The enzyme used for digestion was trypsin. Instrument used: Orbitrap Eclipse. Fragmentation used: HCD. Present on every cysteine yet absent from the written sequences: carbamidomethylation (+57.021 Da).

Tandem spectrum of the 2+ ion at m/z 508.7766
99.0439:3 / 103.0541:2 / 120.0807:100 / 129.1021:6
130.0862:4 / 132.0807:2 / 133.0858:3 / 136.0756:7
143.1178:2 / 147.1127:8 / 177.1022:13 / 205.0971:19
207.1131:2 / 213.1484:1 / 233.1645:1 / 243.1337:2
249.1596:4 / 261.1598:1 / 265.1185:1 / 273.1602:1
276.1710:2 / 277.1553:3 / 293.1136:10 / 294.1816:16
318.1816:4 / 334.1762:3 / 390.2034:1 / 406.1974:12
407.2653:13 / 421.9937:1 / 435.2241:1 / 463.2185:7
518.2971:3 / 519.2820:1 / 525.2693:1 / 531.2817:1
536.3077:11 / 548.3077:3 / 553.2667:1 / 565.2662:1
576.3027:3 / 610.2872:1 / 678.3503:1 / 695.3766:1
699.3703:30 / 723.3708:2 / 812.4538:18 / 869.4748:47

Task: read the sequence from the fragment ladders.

For precursor m/z 508.7766 and charge 2+: neutral mass 1015.539 Da.

For the y series, read from the C-terminus and start from water plus a proton (19.018):
y1 147.1127: +128.0949 = K
y2 294.1816: +147.0689 = F
y3 407.2653: +113.0837 = L/I
y4 536.3077: +129.0424 = E
y5 699.3703: +163.0626 = Y
y6 812.4538: +113.0835 = L/I
y7 869.4748: +57.0210 = G
The gap from the last y ion to the whole peptide (MH+) is 147.07, which corresponds to F

Reading the b ions from the N-terminus, with a proton (1.007) as the start:
b2 205.0971: +204.0898 = a gap that may be F + G (this step gives no order)
b3 318.1816: +113.0845 = L/I
b5 610.2872: +292.1056 = a gap that may be E + Y (this step gives no order)
b6 723.3708: +113.0836 = L/I
The gap from the last b ion to the whole peptide (MH+, less water) is 275.16, which corresponds to a gap that may be F + K (this step gives no order)

The matched sequence, FGLYELFK, has a theoretical mass of 1015.538 Da. Telling L from I takes more than these masses.

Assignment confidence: 0.99
Annotation: 120.0807: Imm-F; 129.1021: y1-H2O; 130.0862: y1-NH3; 136.0756: Imm-Y; 147.1127: y1; 177.1022: a2; 205.0971: b2; 233.1645: internal LF-CO; 243.1337: internal EL; 261.1598: internal LF; 265.1185: internal YE-CO; 276.1710: y2-H2O; 277.1553: y2-NH3; 293.1136: internal YE; 294.1816: y2; 318.1816: b3; 334.1762: internal GLY; 390.2034: internal ELF; 406.1974: internal LYE; 407.2653: y3; 463.2185: internal GLYE; 518.2971: y4-H2O; 519.2820: y4-NH3; 536.3077: y4; 553.2667: internal YELF; 610.2872: b5; 695.3766: a6; 699.3703: y5; 723.3708: b6; 812.4538: y6; 869.4748: y7